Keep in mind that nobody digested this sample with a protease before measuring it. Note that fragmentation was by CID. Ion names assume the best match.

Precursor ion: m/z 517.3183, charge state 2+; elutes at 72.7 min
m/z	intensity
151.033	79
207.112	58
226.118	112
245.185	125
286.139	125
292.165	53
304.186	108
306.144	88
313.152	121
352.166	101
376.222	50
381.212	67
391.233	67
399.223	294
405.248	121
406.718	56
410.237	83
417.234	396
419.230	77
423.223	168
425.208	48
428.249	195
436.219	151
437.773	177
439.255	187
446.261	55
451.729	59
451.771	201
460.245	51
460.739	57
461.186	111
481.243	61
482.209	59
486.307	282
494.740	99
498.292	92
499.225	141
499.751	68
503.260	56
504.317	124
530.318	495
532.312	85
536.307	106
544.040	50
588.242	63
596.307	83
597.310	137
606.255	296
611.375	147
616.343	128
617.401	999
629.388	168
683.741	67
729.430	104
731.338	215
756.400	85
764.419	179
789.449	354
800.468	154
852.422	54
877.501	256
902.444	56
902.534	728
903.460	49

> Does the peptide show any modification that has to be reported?
Nope.

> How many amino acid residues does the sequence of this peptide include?
A total of 9 residues.

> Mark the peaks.
245.185 is y2; 286.139 is int IGD; 292.165 is b2; 376.222 is int YLV; 399.223 is y4-H2O; 405.248 is b3; 417.234 is y4; 451.771 is b8++; 486.307 is b4-H2O; 504.317 is b4; 530.318 is y5; 611.375 is y6-H2O; 617.401 is b5; 629.388 is y6; 789.449 is b7; 902.534 is b8

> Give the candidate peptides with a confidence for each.
KYLVIGDLL
Probability correct: 0.99
Could also be: n/a

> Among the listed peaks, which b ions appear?
b2, b3, b4, b5, b7 and b8.